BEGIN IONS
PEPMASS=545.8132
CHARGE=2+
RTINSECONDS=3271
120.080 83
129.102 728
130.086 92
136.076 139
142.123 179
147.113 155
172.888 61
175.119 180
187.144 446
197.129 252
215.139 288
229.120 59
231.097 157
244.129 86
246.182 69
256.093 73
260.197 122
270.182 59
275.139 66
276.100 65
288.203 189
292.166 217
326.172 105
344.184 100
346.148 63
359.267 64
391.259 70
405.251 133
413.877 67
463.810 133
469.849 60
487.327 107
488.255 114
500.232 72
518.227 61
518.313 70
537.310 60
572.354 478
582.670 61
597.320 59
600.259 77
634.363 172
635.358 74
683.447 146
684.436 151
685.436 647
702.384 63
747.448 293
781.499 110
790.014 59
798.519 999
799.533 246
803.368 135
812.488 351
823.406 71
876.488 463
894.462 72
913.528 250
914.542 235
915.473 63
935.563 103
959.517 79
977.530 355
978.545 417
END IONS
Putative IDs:
  ITELM(+15.99)QVLK: 99%
Modified residues: oxidation on M5 | Monoisotopic mass: 1089.6104 Da | Precursor mass error: +1.3 ppm | Bonds covered: 8 of 8 | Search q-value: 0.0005 | Protein: ATP-binding cassette sub-family D member 3 (Abcd3, P55096) | Protein positions: 391-399 | Protein's organism: Mus musculus | Precursor neutral mass: 1089.612 Da
Fragment assignments: 129.102 -> y(1)-H2O+, 876.488 -> y(7)+, 187.144 -> a(2)+, 977.530 -> y(8)+, 812.488 -> y(7)-CH4SO+, 747.448 -> y(6)+, 215.139 -> b(2)+, 197.129 -> b(2)-H2O+, 634.363 -> y(5)+, 147.113 -> y(1)+, 683.447 -> y(6)-CH4SO+, 260.197 -> y(2)+, 488.255 -> internal LM(+15.99)QV, 487.327 -> y(4)+, 326.172 -> b(3)-H2O+, 344.184 -> b(3)+, 130.086 -> y(1)-NH3+, 959.517 -> y(8)-H2O+, 359.267 -> y(3)+, 518.227 -> internal ELM(+15.99)Q
Probably co-isolated: YKLLGGLAVR, charge 2, m/z 545.34; its peaks: 175.119 -> y(1)+, 292.166 -> b(2)+, 405.251 -> b(3)+, 572.354 -> y(6)+, 685.436 -> y(7)+, 798.519 -> y(8)+

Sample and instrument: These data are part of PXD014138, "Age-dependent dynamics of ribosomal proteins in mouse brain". The material is from Mus musculus. Experimental condition: strain: CD-1 IGS. For digestion, trypsin was used. Acquisition was done on Orbitrap Fusion.